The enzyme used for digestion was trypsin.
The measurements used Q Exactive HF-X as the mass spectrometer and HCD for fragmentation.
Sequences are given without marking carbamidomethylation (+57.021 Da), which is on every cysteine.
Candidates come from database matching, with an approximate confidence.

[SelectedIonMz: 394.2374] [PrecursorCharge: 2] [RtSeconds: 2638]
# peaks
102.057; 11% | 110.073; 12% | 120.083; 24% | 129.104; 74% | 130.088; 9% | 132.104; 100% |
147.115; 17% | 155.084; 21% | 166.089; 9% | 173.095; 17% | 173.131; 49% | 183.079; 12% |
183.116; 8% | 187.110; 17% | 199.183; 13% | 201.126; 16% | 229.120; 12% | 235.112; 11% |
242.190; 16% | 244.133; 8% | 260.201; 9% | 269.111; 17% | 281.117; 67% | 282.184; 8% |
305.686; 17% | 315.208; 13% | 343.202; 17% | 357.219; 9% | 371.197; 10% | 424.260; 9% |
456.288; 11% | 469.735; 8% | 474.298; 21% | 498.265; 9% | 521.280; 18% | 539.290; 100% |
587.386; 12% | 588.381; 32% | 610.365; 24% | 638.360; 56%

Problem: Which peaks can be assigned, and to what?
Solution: 132.104 y1+ +L; 474.298 y4+ +KDV; 587.386 y5+ +L; 456.288 y4-H2O+; 183.079 b2-H2O+; 424.260 b4-H2O+; 539.290 b5-H2O+; 638.360 b6-H2O+; 102.057 a1+; 173.095 a2+

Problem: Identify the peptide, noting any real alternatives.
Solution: EALKDVL [0.95]